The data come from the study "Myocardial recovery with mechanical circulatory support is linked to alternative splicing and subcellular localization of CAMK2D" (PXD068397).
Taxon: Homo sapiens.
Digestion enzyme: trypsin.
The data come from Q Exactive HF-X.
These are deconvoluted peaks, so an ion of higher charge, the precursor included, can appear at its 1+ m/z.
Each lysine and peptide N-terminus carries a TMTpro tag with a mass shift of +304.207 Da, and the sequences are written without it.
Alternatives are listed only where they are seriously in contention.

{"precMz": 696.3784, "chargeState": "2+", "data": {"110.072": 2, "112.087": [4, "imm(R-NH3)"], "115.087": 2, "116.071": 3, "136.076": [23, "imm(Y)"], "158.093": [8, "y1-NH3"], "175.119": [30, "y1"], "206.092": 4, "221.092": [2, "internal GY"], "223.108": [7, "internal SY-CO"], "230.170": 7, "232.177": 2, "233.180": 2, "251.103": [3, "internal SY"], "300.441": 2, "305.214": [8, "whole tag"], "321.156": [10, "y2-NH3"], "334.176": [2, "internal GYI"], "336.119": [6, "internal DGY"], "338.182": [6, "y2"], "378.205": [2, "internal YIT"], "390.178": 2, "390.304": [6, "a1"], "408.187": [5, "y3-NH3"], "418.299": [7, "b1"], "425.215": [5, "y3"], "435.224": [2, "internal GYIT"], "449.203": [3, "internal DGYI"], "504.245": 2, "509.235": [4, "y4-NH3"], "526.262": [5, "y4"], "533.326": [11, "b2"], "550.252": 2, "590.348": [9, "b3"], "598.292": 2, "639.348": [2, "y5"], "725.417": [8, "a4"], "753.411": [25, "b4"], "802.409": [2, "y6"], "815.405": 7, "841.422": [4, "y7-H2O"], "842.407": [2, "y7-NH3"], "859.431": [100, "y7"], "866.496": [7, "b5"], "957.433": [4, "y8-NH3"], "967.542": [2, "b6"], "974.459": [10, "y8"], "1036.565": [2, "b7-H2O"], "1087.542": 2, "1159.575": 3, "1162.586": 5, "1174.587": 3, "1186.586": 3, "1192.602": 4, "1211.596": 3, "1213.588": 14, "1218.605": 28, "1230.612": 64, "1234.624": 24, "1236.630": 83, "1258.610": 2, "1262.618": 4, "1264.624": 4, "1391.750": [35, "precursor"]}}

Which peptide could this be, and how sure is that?
IDGYITSYR, probability 0.99

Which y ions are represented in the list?
y1, y2, y3, y4, y5, y6, y7 and y8.

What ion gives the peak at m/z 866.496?
Assignment for m/z 866.496: b5, i.e. the first 5 residues (IDGYI), charge 1+.

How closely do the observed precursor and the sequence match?
The calculated m/z comes out at 696.3781, for an error of +0.4 ppm.